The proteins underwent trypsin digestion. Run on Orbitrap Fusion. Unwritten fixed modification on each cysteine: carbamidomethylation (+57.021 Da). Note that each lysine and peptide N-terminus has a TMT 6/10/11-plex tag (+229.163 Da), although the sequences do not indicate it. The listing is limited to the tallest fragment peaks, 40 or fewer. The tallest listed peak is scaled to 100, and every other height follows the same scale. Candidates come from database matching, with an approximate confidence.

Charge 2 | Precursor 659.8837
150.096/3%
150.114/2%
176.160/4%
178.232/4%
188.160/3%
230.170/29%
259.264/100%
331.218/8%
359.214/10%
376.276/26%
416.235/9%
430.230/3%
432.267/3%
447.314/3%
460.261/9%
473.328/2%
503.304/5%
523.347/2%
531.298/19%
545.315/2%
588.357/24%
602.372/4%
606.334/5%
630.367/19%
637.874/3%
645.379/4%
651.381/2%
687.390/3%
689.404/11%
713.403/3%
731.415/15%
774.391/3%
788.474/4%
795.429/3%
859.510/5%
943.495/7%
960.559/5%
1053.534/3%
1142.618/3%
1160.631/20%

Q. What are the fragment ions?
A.
230.17	intact tag
331.22	a1+
359.21	b1+
376.28	y1+
432.27	a2+
460.26	b2+
503.30	a3+
531.30	b3+
588.36	y3+
602.37	a4+
630.37	b4+
689.40	y4+
713.40	b5-H2O+
731.42	b5+
788.47	y5+
859.51	y6+
943.50	b7+
960.56	y7+

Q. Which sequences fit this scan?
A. ETAVTPDK
Reliability: near certain